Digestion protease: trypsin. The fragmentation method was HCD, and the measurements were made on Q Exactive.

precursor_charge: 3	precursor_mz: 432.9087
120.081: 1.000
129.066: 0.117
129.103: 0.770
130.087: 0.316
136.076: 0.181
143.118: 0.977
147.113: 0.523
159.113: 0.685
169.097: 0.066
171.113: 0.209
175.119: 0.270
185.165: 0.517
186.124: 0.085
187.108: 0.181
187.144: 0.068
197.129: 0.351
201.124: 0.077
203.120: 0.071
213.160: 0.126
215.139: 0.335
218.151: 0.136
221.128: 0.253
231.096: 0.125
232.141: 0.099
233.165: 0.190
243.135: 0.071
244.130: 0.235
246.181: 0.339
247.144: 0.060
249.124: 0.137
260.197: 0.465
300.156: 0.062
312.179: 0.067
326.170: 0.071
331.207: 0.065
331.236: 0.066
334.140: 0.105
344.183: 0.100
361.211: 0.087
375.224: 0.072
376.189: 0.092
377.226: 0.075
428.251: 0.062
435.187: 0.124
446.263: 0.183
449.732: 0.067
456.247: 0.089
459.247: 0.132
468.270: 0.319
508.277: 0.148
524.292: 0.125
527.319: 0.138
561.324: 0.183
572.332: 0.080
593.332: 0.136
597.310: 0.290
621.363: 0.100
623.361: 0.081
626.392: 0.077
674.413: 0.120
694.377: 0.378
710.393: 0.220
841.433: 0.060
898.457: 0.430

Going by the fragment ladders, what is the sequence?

Neutral precursor mass: 1295.704 Da, from m/z 432.9087 at charge 3+.

We read the y series from the C-terminus, starting from water plus a proton (19.018):
y1 175.119: +156.101 = R
y2 232.141: +57.022 = G
y3 331.207: +99.066 = V
y4 468.270: +137.063 = H
y5 597.310: +129.040 = E
y6 710.393: +113.083 = L/I
y7 841.433: +131.040 = M
y8 898.457: +57.024 = G
MH+ minus the last y ion: 398.25 = a gap, left open

From these steps alone: <gap 398.25>GMLEHVGR. Mass does not tell L from I, so L stands for either.

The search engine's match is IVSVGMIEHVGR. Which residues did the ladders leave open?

398.25: IVSV, 398.253 by calculation
Calculated mass 1295.702 Da; observed 1295.704 Da.

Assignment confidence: firm
Explained peaks: 175.119 (y1); 232.141 (y2); 331.207 (y3); 468.270 (y4); 597.310 (y5); 710.393 (y6); 841.433 (y7); 898.457 (y8); 449.732 (y8^2); 213.160 (b2); 524.292 (b10-H2O^2); 185.165 (a2)